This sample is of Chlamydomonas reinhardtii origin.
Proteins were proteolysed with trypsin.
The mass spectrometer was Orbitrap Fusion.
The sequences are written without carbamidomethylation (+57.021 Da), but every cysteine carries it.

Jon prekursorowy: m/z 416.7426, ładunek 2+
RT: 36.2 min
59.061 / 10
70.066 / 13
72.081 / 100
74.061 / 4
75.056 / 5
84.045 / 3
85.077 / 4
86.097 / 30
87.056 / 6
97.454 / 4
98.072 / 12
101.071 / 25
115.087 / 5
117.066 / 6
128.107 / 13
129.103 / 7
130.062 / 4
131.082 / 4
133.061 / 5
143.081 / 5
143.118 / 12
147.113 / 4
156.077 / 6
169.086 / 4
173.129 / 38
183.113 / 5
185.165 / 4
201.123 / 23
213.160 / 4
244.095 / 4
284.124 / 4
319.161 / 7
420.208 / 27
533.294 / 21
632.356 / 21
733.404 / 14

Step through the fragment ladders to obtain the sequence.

The precursor appears at m/z 416.7426 with charge 2+; its neutral mass is 831.471 Da.

Start at 19.018 (water plus a proton) and follow the y series from the C-terminus:
y1 147.113: +128.095 = K
y3 319.161: +172.048 = a mass that would fit D + G
y4 420.208: +101.047 = T
y5 533.294: +113.086 = L/I
y6 632.356: +99.062 = V
y7 733.404: +101.048 = T
Subtracting the last y ion from MH+: 99.07 = V

Reading, N- to C-terminus: VTVLT[172.048]K (unresolved stretches are given as masses). L is written for L/I.

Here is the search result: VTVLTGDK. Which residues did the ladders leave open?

Gap 172.048 -> GD (172.048)
The peptide's calculated mass is 831.470 Da.

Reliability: 99%
What each peak is: 72.081 is immonium V, 74.061 is immonium T, 86.097 is immonium L/I, 129.103 is y1-H2O+, 147.113 is y1+, 173.129 is a2+, 183.113 is b2-H2O+, 185.165 is internal VL-CO, 201.123 is b2+, 213.160 is internal VL, 319.161 is y3+, 420.208 is y4+, 533.294 is y5+, 632.356 is y6+, 733.404 is y7+